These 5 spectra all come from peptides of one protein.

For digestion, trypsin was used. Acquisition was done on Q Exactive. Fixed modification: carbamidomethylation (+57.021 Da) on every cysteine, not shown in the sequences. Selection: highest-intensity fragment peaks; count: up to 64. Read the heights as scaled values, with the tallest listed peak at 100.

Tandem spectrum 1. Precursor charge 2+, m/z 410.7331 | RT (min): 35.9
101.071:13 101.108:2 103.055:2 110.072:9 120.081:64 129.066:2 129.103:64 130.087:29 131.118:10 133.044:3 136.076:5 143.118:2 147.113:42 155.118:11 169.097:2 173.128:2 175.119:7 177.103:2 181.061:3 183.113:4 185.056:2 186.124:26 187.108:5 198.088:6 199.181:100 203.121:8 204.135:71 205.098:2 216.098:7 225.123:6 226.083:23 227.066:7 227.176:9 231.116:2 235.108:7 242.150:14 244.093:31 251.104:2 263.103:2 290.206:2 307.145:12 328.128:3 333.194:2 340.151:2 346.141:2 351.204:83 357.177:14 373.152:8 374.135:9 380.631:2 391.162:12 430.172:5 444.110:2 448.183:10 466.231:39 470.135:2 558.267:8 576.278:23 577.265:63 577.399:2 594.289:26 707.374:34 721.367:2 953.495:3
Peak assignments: 147.113 is y1+ +K | 204.135 is y2+ +G | 351.204 is y3+ +F | 466.231 is y4+ +D | 594.289 is y5+ +Q | 707.374 is y6+ +L | 227.176 is b2+ +LL | 129.103 is y1-H2O+ | 130.087 is y1-NH3+ | 186.124 is y2-H2O+ | 187.108 is y2-NH3+ | 333.194 is y3-H2O+ | 576.278 is y5-H2O+ | 577.265 is y5-NH3+ | 199.181 is a2+ | 177.103 is internal-FG-CO | 205.098 is internal-FG | 216.098 is internal-QD-CO | 235.108 is internal-DF-CO | 242.150 is internal-LQ | 244.093 is internal-QD | 263.103 is internal-DF | 357.177 is internal-LQD | 391.162 is internal-QDF | 448.183 is internal-QDFG | 101.071 is imm. Q | 101.108 is imm. K | 120.081 is imm. F
Proposed peptide: LLQDFGK
Estimated confidence: 99%
Alternatives: none found

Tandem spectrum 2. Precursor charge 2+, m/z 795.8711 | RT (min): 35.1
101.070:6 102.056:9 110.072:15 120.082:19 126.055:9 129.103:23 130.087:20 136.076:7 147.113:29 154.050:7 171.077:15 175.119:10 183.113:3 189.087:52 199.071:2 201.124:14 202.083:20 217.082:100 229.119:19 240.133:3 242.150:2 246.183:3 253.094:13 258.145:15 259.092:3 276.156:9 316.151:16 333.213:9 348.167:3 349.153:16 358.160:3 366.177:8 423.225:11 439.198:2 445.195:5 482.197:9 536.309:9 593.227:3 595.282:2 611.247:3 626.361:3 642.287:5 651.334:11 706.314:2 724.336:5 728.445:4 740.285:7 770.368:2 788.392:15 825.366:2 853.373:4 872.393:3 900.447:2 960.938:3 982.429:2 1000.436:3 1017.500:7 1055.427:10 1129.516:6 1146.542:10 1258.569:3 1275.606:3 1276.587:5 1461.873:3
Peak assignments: 147.113 is y1+ +K | 276.156 is y2+ +E | 423.225 is y3+ +F | 536.309 is y4+ +L | 651.334 is y5+ +D | 788.392 is y6+ +H | 1017.500 is y8+ +TQ | 1146.542 is y9+ +E | 217.082 is b2+ +SE | 316.151 is b3+ +V | 445.195 is b4+ +E | 1055.427 is b9+ | 129.103 is y1-H2O+ | 130.087 is y1-NH3+ | 258.145 is y2-H2O+ | 1129.516 is y9-NH3+ | 1258.569 is y10-NH3+ | 199.071 is b2-H2O+ | 189.087 is a2+ | 201.124 is internal-EV-CO | 229.119 is internal-EV | 253.094 is internal-HD | 259.092 is internal-EE | 358.160 is internal-EVE | 366.177 is internal-HDL | 482.197 is internal-TQHD | 101.070 is imm. Q | 102.056 is imm. E | 110.072 is imm. H | 120.082 is imm. F
Proposed peptide: SEVEETQHDLFEK
Estimated confidence: 99%
Alternatives: none found

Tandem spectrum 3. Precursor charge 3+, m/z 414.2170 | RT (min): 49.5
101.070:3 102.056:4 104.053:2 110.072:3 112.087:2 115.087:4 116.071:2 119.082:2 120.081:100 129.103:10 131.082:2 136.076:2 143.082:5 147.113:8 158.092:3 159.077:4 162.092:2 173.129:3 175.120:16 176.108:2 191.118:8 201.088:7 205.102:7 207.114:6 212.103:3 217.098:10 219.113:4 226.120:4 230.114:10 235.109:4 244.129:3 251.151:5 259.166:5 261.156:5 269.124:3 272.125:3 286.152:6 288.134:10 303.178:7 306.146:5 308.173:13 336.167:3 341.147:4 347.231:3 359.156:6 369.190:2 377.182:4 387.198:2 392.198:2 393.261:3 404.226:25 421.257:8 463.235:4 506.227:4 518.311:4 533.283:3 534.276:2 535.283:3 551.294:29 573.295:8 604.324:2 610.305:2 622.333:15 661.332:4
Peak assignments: 175.120 is y1+ +R | 303.178 is y2+ +Q | 404.226 is y3+ +T | 551.294 is y4+ +F | 622.333 is y5+ +A | 235.109 is b2+ +FS | 306.146 is b3+ +A | 377.182 is b4+ +A | 506.227 is b5+ +E | 158.092 is y1-NH3+ | 286.152 is y2-NH3+ | 387.198 is y3-NH3+ | 533.283 is y4-H2O+ | 604.324 is y5-H2O+ | 217.098 is b2-H2O+ | 288.134 is b3-H2O+ | 207.114 is a2+ | 115.087 is internal-AA-CO | 131.082 is internal-SA-CO | 143.082 is internal-AA | 159.077 is internal-SA | 191.118 is internal-AF-CO | 201.088 is internal-AE | 212.103 is internal-TQ-H2O | 219.113 is internal-AF | 230.114 is internal-TQ | 272.125 is internal-AAE | 359.156 is internal-SAAE | 101.070 is imm. Q | 102.056 is imm. E | 112.087 is imm. R-NH3 | 120.081 is imm. F
Proposed peptide: FSAAEIAFTQR
Estimated confidence: 99%
Alternatives: none found
Likely also present: IHGIPIFAMNK, charge 3, m/z 414.24; its peaks: 147.113 is y1+ | 251.151 is b2+ | 261.156 is y2+ | 308.173 is b3+ | 392.198 is y3+ | 421.257 is b4+ | 463.235 is y4+ | 518.311 is b5+ | 610.305 is y5+

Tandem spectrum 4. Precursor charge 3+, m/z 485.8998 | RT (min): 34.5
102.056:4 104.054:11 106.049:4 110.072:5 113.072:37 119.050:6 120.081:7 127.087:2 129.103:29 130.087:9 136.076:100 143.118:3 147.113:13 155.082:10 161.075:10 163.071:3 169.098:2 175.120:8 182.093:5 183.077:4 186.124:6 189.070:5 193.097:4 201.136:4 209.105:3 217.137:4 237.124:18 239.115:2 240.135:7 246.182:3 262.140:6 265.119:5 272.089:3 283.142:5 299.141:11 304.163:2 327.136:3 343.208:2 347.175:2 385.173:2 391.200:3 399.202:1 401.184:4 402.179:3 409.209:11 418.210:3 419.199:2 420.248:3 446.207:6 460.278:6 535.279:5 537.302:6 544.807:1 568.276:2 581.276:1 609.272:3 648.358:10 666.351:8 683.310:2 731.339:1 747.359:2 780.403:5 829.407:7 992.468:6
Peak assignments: 147.113 is y1+ +K | 262.140 is y2+ +D | 409.209 is y3+ +F | 537.302 is y4+ +K | 666.351 is y5+ +E | 829.407 is y6+ +Y | 992.468 is y7+ +Y | 129.103 is y1-H2O+ | 130.087 is y1-NH3+ | 391.200 is y3-H2O+ | 182.093 is b2-H2O+ | 183.077 is b2-NH3+ | 283.142 is b3-H2O+ | 446.207 is b4-H2O+ | 609.272 is b5-H2O+ | 237.124 is internal-TY-CO | 265.119 is internal-TY | 299.141 is internal-YY-CO | 327.136 is internal-YY | 568.276 is internal-YEKF | 102.056 is imm. E | 120.081 is imm. F | 136.076 is imm. Y
Proposed peptide: QATYYYEKFDK
Estimated confidence: 99%
Alternatives: none found

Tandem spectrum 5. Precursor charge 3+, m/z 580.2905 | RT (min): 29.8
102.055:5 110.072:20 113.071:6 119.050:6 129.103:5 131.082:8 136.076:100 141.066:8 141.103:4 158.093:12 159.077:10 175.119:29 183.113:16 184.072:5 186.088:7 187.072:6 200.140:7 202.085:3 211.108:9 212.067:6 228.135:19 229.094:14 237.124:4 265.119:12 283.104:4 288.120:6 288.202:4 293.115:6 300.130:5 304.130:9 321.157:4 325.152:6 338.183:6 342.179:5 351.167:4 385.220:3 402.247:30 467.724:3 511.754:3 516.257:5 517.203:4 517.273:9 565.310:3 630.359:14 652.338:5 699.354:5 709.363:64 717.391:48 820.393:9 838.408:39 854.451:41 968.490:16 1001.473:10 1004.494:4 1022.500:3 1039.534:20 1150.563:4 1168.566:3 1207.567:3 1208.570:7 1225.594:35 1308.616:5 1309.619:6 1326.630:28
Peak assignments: 175.119 is y1+ +R | 288.202 is y2+ +I | 402.247 is y3+ +N | 517.273 is y4+ +D | 630.359 is y5+ +L | 717.391 is y6+ +S | 854.451 is y7+ +H | 968.490 is y8+ +N | 1039.534 is y9+ +A | 1168.566 is y10+ +E | 1225.594 is y11+ +G | 1326.630 is y12+ +T | 228.135 is b2+ +IN | 342.179 is b3+ +N | 158.093 is y1-NH3+ | 385.220 is y3-NH3+ | 1022.500 is y9-NH3+ | 511.754 is y9-NH3++ | 1150.563 is y10-H2O+ | 1208.570 is y11-NH3+ | 1308.616 is y12-H2O+ | 1309.619 is y12-NH3+ | 211.108 is b2-NH3+ | 325.152 is b3-NH3+ | 200.140 is a2+ | 186.088 is internal-NA | 187.072 is internal-GE | 229.094 is internal-NN | 288.120 is internal-TGE | 300.130 is internal-NNA | 102.055 is imm. E | 110.072 is imm. H
Proposed peptide: INNATGEANHSLDNIR
Estimated confidence: 99%
Alternatives: none found
Likely also present: GTYEGSNIYR, charge 2, m/z 580.27; its peaks: 159.077 is b2+ | 338.183 is y2+ | 565.310 is y4+ | 709.363 is y6+ | 838.408 is y7+ | 1001.473 is y8+

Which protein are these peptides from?
Uncharacterized protein (HMPREF9195_00429, A0AA87NTM1, Treponema medium).

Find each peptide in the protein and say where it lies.
FSAAEIAFTQR (298-308), QATYYYEKFDK (373-383), LLQDFGK (406-412), INNATGEANHSLDNIR (731-746), SEVEETQHDLFEK (754-766).

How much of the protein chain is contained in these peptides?
That is 58 of 1081 residues, so 5%.